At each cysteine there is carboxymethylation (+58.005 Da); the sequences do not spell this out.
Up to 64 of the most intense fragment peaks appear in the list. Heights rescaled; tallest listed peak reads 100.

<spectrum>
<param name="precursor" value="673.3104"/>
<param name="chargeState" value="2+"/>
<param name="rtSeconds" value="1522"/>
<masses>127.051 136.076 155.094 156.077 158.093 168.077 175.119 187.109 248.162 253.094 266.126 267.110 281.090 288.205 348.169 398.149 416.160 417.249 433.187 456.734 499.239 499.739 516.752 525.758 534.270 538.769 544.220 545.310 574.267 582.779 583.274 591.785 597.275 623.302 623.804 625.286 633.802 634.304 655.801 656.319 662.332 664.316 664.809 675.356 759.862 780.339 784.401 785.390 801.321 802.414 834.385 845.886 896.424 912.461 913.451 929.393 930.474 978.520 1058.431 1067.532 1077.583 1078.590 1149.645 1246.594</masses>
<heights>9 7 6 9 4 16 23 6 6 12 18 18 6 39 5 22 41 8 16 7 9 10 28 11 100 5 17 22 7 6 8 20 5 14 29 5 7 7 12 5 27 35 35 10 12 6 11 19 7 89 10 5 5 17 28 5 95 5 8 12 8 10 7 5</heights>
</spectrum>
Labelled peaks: y1 +R 175.12, y2 +L 288.21, y3 +E 417.25, y4 +Q 545.31, y6 +QE 802.41, y7 +Q 930.47, y8 +H 1067.53, y8 2+ 534.27, y9 2+ +D 591.79, b3 +YDH 416.16, b4 +Q 544.22, b6 +QE 801.32, b7 +Q 929.39, b8 +E 1058.43, y1-NH3 158.09, y6-H2O 784.40, y6-NH3 785.39, y7-H2O 912.46, y7-NH3 913.45, y7-H2O 2+ 456.73, y8-NH3 2+ 525.76, y9-H2O 2+ 582.78, y9-NH3 2+ 583.27, b3-H2O 398.15, parent-H2O 2+ 664.32, parent-NH3 2+ 664.81, internal DH 253.09, internal HQ 266.13, Imm-Y 136.08
Call: YDHQQEQELR, confident, 99%
PTMs: none; Precursor error: +0.3 ppm; Intensity explained: 67%; Backbone bonds with an ion: 8 of 9; Residues the ladder does not order: Q5-E6

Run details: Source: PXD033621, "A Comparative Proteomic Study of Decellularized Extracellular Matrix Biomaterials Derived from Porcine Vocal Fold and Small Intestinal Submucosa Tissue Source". The sample analysed here came from Sus scrofa. The sample: material: small intestinal submucosa; treatment: decellularized (commercial). The proteins had been digested by trypsin. Instrument for these spectra: Orbitrap Fusion.